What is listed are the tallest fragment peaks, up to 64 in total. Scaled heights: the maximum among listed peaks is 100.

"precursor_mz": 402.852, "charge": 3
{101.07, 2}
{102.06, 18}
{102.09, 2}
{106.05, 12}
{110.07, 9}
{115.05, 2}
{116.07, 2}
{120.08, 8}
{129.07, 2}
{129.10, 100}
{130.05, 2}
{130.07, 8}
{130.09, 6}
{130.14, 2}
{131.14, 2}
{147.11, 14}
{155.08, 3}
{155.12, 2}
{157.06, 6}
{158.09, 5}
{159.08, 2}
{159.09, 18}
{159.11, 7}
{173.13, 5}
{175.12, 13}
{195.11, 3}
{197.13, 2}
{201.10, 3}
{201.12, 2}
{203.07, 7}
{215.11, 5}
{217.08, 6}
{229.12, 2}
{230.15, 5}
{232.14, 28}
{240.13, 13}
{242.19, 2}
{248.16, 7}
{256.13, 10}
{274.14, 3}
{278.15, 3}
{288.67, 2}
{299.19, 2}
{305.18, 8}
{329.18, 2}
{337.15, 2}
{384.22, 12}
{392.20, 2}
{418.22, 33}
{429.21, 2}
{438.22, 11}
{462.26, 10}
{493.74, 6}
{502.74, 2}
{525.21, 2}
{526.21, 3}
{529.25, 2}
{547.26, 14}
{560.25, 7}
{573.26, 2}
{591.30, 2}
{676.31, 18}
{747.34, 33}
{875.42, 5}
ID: SN[+0.9840]EKAEEWGR
Confidence in the match: very strong
Could also be: none
Modifications: deamidation on N2; Backbone bonds with an ion: 9 of 9; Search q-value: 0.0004; Measured neutral mass: 1205.534 Da; Order taken from the database: none
Fragment assignments: 747.34: y6, 418.22: y3, 232.14: y2, 159.09: imm(W), 676.31: y5, 102.06: imm(E), 547.26: y4, 175.12: y1, 438.22: y7 2+, 560.25: y9 2+, 203.07: b2, 493.74: y8-H2O 2+, 158.09: y1-NH3, 215.11: y2-NH3, 875.42: y7, 201.10: y3-NH3 2+, 274.14: y4 2+, 529.25: y4-H2O, 502.74: y8 2+, 329.18: int EKA, 429.21: y7-H2O 2+

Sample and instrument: Source organism: Homo sapiens. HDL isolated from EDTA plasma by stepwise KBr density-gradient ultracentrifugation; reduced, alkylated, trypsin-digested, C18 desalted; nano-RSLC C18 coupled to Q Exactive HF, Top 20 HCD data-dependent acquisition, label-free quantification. Peptides were produced with trypsin as the protease.